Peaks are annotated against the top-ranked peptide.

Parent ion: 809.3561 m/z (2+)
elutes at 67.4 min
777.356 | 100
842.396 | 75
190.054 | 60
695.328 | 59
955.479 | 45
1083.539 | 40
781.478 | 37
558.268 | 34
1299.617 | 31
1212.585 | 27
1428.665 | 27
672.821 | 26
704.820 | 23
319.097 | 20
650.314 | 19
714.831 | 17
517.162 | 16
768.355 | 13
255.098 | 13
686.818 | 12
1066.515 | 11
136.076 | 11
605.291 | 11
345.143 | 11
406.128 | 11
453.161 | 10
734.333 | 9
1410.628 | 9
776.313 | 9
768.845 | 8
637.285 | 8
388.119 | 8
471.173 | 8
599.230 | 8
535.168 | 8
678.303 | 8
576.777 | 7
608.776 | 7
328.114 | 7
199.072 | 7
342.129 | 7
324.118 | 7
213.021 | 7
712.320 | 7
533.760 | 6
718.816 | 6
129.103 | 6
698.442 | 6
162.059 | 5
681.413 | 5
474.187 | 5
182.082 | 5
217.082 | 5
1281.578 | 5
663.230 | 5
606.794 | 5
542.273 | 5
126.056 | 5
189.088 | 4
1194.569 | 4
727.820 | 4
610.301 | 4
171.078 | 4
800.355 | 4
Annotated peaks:
| m/z | ion |
|---|---|
| 136.076 | immonium Y |
| 162.059 | a1 |
| 182.082 | y1 |
| 189.088 | internal ES-CO |
| 190.054 | b1 |
| 199.072 | internal ES-H2O |
| 217.082 | internal ES |
| 255.098 | b2-CH4SO |
| 319.097 | b2 |
| 342.129 | b3-CH4SO |
| 345.143 | y2 |
| 388.119 | b3-H2O |
| 406.128 | b3 |
| 471.173 | b4-CH4SO |
| 474.187 | internal ESEQ |
| 517.162 | b4-H2O |
| 533.760 | y8-NH3^2 |
| 535.168 | b4 |
| 542.273 | y8^2 |
| 558.268 | y4 |
| 599.230 | b5-CH4SO |
| 606.794 | y9^2 |
| 608.776 | b9^2 |
| 637.285 | b10^2 |
| 650.314 | y10^2 |
| 663.230 | b5 |
| 678.303 | y5-NH3 |
| 695.328 | y5 |
| 712.320 | b6-CH4SO |
| 714.831 | y11^2 |
| 718.816 | b11^2 |
| 776.313 | b6 |
| 777.356 | precursor-CH4SO^2 |
| 800.355 | precursor-H2O^2 |
| 842.396 | y6 |
| 955.479 | y7 |
| 1066.515 | y8-NH3 |
| 1083.539 | y8 |
| 1194.569 | y9-H2O |
| 1212.585 | y9 |
| 1299.617 | y10 |
| 1428.665 | y11 |
Best match: (+42.01)-M(+15.99)ESEQLFHRGYY
ID confidence: very high, 99%
Elemental formula: C72H100N18O23S
Theoretical neutral mass: 1616.6929 Da
Explained intensity: 77%
Bonds covered: 11 of 11
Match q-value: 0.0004
Species: Homo sapiens
Neutral mass: 1616.698 Da
Order taken from the database: none

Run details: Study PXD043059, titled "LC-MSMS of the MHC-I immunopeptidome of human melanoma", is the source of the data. The sample comes from Homo sapiens. Sample details: extract: MHC class I immunoprecipitated peptides. No protease was used to prepare these peptides. The data come from orbitrap.